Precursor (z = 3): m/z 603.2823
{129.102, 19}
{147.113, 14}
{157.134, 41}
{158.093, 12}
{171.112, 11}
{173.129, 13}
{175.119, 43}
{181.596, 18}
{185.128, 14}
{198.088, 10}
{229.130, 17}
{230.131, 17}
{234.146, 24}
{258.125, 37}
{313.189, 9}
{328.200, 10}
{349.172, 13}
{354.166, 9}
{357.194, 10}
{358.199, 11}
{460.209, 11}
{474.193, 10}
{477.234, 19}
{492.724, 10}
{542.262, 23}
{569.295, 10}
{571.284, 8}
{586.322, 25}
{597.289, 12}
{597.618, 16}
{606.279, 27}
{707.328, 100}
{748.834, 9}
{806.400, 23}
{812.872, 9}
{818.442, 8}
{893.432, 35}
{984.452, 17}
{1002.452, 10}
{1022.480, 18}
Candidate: ALQSGNSQESVTEQDSK - very high
Formula: C71H118N22O33
Calculated mass: 1806.8232 Da
Precursor error: +1.1 ppm
Explained intensity: 58%
Bond coverage: 12 of 16
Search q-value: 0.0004
Peak identities:
y1-H2O 129.102
y1 147.113
a2 157.134
b2 185.128
y2 234.146
b3 313.189
y3 349.172
y6^2 354.166
y4-NH3 460.209
y4 477.234
b6 571.284
parent-H2O^3 597.289
parent-NH3^3 597.618
y5 606.279
y6 707.328
y7 806.400
y8 893.432
b10-H2O 984.452
b10 1002.452
y9 1022.480

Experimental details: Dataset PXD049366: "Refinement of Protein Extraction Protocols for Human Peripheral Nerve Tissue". The sample was taken from Homo sapiens. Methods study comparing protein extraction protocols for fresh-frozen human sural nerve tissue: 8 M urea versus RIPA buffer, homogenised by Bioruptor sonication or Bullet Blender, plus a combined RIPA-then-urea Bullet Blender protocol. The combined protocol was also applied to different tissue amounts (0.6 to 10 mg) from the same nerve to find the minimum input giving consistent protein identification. Sample conditions: material: sural nerve tissue, fresh frozen; extract: RIPA buffer then 8 M urea, Bullet Blender; dose: 10000 µg tissue. Digestion of the proteins employed trypsin. Fragmentation was carried out by HCD, with Orbitrap Eclipse as the instrument.